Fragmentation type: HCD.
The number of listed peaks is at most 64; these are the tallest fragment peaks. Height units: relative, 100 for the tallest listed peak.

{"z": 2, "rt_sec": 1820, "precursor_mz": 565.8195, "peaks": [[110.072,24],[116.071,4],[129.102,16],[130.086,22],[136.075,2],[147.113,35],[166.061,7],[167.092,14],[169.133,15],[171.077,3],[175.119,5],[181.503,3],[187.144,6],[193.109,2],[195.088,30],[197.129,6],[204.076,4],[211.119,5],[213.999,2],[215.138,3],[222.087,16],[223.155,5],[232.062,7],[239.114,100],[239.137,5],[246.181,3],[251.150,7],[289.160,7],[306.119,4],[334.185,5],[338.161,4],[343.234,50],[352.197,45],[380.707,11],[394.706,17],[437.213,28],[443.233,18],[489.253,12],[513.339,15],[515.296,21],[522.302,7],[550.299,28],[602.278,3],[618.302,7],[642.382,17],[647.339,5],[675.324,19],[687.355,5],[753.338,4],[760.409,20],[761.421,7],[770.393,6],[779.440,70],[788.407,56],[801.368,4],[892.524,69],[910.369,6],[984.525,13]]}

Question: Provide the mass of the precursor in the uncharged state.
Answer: Computed: 1129.624 Da. Method: (m/z − 1.00728) × 2.

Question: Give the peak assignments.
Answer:
y1 +K	147.113
y2 +V	246.181
y3 +P	343.234
y5 +GL	513.339
y6 +E	642.382
y7 +H	779.440
y8 +L	892.524
y9(2+) +H	515.296
b2 +TH	239.114
b3 +L	352.197
b4 +H	489.253
b5 +E	618.302
b6 +G	675.324
b6(2+)	338.161
b7 +L	788.407
b7(2+)	394.706
b8(2+) +P	443.233
b9 +V	984.525
y1-18	129.102
y1-17	130.086
b3-18	334.185
b7-18	770.393
a2	211.119
a7	760.409
internal-PV-28	169.133
internal-PV	197.129
internal-HL-28	223.155
internal-HL	251.150
internal-LHEG	437.213
Imm-H	110.072

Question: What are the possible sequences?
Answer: THLHEGLPVK (prob. 99%)

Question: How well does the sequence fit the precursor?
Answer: The theoretical value, m/z 565.8195, yields a relative error of 0.0 ppm.